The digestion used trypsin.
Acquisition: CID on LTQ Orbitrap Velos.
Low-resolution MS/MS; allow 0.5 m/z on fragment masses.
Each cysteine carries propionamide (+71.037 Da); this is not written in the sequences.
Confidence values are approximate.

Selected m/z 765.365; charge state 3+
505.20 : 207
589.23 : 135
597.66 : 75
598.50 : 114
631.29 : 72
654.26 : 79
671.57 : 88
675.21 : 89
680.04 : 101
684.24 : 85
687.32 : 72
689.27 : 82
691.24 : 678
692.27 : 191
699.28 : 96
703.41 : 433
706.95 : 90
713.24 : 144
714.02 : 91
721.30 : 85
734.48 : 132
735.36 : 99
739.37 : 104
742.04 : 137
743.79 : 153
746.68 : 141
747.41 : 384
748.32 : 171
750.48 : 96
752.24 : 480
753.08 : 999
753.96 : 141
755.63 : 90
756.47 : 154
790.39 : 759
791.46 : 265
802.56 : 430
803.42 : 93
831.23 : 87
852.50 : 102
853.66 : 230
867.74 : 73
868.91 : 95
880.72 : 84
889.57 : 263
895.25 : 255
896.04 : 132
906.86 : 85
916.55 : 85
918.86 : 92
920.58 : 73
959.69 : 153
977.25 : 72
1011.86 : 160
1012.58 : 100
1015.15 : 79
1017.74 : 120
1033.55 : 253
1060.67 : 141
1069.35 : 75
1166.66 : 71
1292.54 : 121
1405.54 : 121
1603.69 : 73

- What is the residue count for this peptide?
  21 residues in total.

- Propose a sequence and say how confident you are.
  GSGQQMYPAISGDLVVWQDSR
Probability: 99%
Runners-up: none in contention

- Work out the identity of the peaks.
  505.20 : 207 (y4)
589.23 : 135 (b6 or b12(2+))
597.66 : 75 (unknown)
598.50 : 114 (unknown)
631.29 : 72 (y11(2+))
654.26 : 79 (unknown)
671.57 : 88 (unknown)
675.21 : 89 (unknown)
680.04 : 101 (unknown)
684.24 : 85 (unknown)
687.32 : 72 (unknown)
689.27 : 82 (unknown)
691.24 : 678 (y5)
692.27 : 191 (y5 iso1)
699.28 : 96 (unknown)
703.41 : 433 (b14(2+))
706.95 : 90 (unknown)
713.24 : 144 (unknown)
714.02 : 91 (unknown)
721.30 : 85 (unknown)
734.48 : 132 (unknown)
735.36 : 99 (unknown)
739.37 : 104 (unknown)
742.04 : 137 (unknown)
743.79 : 153 (unknown)
746.68 : 141 (unknown)
747.41 : 384 (unknown)
748.32 : 171 (unknown)
750.48 : 96 (unknown)
752.24 : 480 (b7)
753.08 : 999 (b15(2+))
753.96 : 141 (unknown)
755.63 : 90 (unknown)
756.47 : 154 (unknown)
790.39 : 759 (y6)
791.46 : 265 (y6 iso1)
802.56 : 430 (b16(2+))
803.42 : 93 (unknown)
831.23 : 87 (unknown)
852.50 : 102 (unknown)
853.66 : 230 (y15(2+))
867.74 : 73 (unknown)
868.91 : 95 (unknown)
880.72 : 84 (unknown)
889.57 : 263 (y7)
895.25 : 255 (unknown)
896.04 : 132 (unknown)
906.86 : 85 (unknown)
916.55 : 85 (unknown)
918.86 : 92 (y16(2+))
920.58 : 73 (b9)
959.69 : 153 (b18(2+))
977.25 : 72 (unknown)
1011.86 : 160 (unknown)
1012.58 : 100 (unknown)
1015.15 : 79 (unknown)
1017.74 : 120 (unknown)
1033.55 : 253 (b10)
1060.67 : 141 (b20(2+))
1069.35 : 75 (unknown)
1166.66 : 71 (unknown)
1292.54 : 121 (b13)
1405.54 : 121 (b14)
1603.69 : 73 (b16)

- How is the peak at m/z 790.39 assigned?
  m/z 790.39 is y6: the last 6 residues (VWQDSR), charge 1+.

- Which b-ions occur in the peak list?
  b7, b9, b10, b13, b14, b15, b16, b18 and b20.

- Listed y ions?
  y4, y5, y6, y7, y11, y15 and y16.